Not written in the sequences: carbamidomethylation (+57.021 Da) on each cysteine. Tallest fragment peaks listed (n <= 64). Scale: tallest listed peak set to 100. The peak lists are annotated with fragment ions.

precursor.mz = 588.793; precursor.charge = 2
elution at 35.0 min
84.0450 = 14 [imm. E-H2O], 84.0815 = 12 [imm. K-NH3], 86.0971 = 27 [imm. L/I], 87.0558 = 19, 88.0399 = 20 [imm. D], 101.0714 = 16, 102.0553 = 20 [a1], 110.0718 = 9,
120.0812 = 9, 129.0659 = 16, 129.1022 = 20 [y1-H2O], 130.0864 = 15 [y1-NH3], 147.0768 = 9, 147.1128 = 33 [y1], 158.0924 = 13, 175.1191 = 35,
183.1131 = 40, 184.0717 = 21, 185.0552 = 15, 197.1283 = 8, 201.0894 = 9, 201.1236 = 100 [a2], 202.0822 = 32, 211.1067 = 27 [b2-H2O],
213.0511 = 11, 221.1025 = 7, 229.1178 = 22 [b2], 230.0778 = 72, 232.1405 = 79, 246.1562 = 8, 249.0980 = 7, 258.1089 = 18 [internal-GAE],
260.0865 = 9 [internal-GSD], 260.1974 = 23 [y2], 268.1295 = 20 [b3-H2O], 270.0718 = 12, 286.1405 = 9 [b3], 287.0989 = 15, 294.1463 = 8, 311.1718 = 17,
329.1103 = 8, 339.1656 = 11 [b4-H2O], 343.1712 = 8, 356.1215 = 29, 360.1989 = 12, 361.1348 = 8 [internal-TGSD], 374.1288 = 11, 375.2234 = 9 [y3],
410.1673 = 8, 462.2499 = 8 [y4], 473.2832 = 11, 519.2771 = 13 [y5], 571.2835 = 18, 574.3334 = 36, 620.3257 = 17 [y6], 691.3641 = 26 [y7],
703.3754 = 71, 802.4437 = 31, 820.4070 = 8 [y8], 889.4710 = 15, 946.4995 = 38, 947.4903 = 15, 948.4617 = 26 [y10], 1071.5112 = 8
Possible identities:
- EVGAEATGSDIK	confident
Chemical formula: C48H81N13O21
Calculated mass: 1175.5670 Da
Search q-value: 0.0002
Protein: Protein let-418 (let-418, G5EBZ4)
Residues: 1570-1581
Organism: Caenorhabditis elegans
Residues whose order the peaks leave open: E1-V2

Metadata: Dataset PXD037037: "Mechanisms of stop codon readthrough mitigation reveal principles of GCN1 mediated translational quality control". Species listed for the study: Caenorhabditis elegans and Homo sapiens. The proteins had been digested by trypsin. Instrument = Q Exactive HF; fragmentation = HCD.